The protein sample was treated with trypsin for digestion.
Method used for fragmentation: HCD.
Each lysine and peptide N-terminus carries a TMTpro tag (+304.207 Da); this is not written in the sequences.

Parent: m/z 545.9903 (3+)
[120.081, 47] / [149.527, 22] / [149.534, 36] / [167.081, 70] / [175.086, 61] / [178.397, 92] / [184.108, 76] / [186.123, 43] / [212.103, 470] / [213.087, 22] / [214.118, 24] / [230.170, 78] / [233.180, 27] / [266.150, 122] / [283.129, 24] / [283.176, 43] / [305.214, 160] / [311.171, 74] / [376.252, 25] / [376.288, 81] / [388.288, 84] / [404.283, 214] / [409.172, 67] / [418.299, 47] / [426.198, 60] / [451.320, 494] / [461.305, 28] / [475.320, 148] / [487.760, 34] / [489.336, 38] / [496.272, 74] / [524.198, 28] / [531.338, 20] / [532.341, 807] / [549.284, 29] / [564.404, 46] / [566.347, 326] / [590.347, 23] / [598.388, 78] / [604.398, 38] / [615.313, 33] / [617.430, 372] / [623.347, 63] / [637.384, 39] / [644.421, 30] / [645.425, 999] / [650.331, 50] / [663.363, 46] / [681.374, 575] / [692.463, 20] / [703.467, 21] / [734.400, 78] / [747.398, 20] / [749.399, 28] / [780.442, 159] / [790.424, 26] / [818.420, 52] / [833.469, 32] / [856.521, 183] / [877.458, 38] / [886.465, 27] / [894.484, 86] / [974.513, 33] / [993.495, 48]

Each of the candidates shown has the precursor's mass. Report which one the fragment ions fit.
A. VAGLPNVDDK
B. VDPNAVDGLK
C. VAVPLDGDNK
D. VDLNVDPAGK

Best fit: A

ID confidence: confident
Peak identities: 451.320 = y1 | 566.347 = y2 | 681.374 = y3 | 780.442 = y4 | 894.484 = y5 | 496.272 = y6(2+) | 404.283 = b1 | 475.320 = b2 | 532.341 = b3 | 645.425 = b4 | 856.521 = b6 | 663.363 = y3-H2O | 877.458 = y5-NH3 | 974.513 = y6-NH3 | 487.760 = y6-NH3(2+) | 376.288 = a1 | 617.430 = a4 | 184.108 = int. PN-CO | 186.123 = int. NV-CO | 212.103 = int. PN | 214.118 = int. NV | 311.171 = int. PNV | 426.198 = int. PNVD | 305.214 = tag ion